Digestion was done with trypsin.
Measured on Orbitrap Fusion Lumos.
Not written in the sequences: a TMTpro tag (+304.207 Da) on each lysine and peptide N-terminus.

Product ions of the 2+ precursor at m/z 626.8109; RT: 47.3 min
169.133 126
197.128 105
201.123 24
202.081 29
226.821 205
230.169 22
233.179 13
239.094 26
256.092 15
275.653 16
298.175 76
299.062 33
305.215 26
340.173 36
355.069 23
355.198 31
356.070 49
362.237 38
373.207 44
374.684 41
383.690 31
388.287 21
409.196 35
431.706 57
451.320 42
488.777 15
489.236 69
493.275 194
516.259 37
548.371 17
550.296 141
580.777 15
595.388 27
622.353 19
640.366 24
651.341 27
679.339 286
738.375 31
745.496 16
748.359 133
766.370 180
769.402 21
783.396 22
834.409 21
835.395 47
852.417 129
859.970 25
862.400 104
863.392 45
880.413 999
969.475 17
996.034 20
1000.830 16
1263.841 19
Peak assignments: y4 at 373.207, b1 +G at 362.237, b2 +M at 493.275, b3 +G at 550.296, b4 +E at 679.339, b5 +S at 766.370, b6 +N at 880.413, y4-H2O at 355.198, b5-H2O at 748.359, b6-H2O at 862.400, b6-NH3 at 863.392, a4 at 651.341, a5 at 738.375, a6 at 852.417, int PV-CO at 169.133, int PV at 197.128, int VT at 201.123, int SN at 202.081, int PVT at 298.175, whole tag at 305.215
Candidate: GMGESNPVTG
Confidence: 99%
Calculated monoisotopic mass: 1251.6090 Da; Precursor error: -1.4 ppm; Matched intensity: 71%; Bond coverage: 6 of 9; Measured neutral mass: 1251.607 Da; Termini: one end was not made by the enzyme; Order taken from the database: P7-G10